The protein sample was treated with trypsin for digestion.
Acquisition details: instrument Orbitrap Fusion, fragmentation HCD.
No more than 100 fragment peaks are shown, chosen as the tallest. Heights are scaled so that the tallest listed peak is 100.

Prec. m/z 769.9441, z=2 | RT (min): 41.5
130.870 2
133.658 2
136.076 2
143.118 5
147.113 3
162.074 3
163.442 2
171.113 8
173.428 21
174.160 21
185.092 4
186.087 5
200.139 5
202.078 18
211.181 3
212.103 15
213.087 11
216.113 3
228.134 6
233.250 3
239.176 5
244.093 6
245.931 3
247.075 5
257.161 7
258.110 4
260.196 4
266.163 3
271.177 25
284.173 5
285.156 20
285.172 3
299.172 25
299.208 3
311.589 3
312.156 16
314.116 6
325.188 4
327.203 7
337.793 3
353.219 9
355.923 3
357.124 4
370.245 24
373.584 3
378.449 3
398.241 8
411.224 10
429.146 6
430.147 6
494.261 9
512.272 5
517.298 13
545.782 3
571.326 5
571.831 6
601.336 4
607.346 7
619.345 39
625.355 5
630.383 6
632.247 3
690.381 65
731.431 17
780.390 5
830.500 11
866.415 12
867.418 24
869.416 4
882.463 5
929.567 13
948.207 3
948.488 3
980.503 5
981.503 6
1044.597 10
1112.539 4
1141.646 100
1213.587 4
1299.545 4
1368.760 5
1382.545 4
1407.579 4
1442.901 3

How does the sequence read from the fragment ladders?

A precursor at m/z 769.9441 with charge 2+ means a neutral mass of 1537.874 Da.

Reading from the C-terminal end, the y series starts at water plus a proton (19.018):
y1 147.113: +128.095 = K
y2 260.196: +113.083 = L/I
y4 517.298: +257.102 = perhaps A + W, or E + Q (order unknown)
y5 630.383: +113.085 = L/I
y6 731.431: +101.048 = T
y7 830.500: +99.069 = V
y8 929.567: +99.067 = V
y9 1044.597: +115.030 = D
y10 1141.646: +97.049 = P
Between the last y ion and the whole peptide (MH+): 397.23 = unidentified residues

Starting from a proton (1.007), the b series reads from the N-terminus:
b2 171.113: +170.106 = perhaps A + V, or G + L/I (order unknown)
b3 228.134: +57.021 = G
b4 285.156: +57.022 = G
b5 398.241: +113.085 = L/I

These singly charged ions give only part of the sequence: {170.106}GGLPDVVTL{257.102}LK. L stands for leucine or isoleucine, which have the same mass.

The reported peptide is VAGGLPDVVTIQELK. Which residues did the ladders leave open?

170.106 = VA (calculated 170.106)
257.102 = QE (calculated 257.101)
Total: 1537.872 Da calculated, 1537.874 Da from the precursor.

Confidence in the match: 99%
Peak annotations: 143.12: a2; 147.11: y1; 171.11: b2; 186.09: int. AGG; 200.14: a3; 228.13: b3; 257.16: a4; 260.20: y2; 285.16: b4; 299.17: int. AGGL; 312.16: int. PDV; 325.19: int. GGLP; 370.25: a5; 398.24: b5; 411.22: int. PDVV; 512.27: int. PDVVT; 517.30: y4; 571.33: y10^2+; 571.83: y10^2+ iso1; 625.36: int. PDVVTI; 630.38: y5; 731.43: y6; 830.50: y7; 929.57: y8; 1044.60: y9; 1141.65: y10